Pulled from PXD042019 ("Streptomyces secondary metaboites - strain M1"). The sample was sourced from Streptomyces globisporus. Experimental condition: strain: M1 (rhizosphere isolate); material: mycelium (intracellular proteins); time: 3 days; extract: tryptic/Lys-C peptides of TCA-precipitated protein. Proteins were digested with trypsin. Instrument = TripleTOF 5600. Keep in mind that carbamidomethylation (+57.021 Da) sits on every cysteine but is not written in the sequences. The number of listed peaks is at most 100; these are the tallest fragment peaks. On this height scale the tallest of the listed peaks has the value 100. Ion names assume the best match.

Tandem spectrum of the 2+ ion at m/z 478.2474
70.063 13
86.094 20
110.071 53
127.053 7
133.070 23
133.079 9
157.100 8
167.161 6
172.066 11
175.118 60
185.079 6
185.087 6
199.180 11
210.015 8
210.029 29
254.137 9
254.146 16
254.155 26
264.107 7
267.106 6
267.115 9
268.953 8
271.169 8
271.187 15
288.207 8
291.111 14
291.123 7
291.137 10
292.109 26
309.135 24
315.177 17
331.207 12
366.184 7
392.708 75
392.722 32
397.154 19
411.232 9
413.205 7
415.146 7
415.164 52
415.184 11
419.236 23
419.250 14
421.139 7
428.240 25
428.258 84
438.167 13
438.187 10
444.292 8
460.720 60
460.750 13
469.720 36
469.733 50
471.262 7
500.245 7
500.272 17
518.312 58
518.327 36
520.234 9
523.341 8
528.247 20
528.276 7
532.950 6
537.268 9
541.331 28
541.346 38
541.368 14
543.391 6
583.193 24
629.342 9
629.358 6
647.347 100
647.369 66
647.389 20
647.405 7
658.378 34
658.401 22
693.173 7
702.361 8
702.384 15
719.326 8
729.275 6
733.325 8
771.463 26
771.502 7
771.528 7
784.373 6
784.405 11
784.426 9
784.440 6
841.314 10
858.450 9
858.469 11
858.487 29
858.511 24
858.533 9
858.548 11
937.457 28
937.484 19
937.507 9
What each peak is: [(86.09, "imm. L/I"), (110.07, "imm. H"), (175.12, "y1+"), (288.21, "y2+"), (291.12, "b3-H2O+"), (292.11, "b3-NH3+"), (309.14, "b3+"), (315.18, "y5-H2O++"), (392.71, "y6++"), (419.25, "y3+"), (421.14, "b4-NH3+"), (438.17, "b4+"), (469.73, "parent-NH3++"), (518.31, "y4+"), (629.34, "y5-H2O+"), (647.35, "y5+"), (784.41, "y6+")]
Rank 1: GNHEVMIR
Reliability: probable, 90%
PTMs: none
Formula: C39H66N14O12S
Mass error: +10.2 ppm
Share of listed intensity explained: 29%
Bond coverage: 6 of 7
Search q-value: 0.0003
Precursor neutral mass: 954.480 Da
Residues the ladder does not order: G1-N2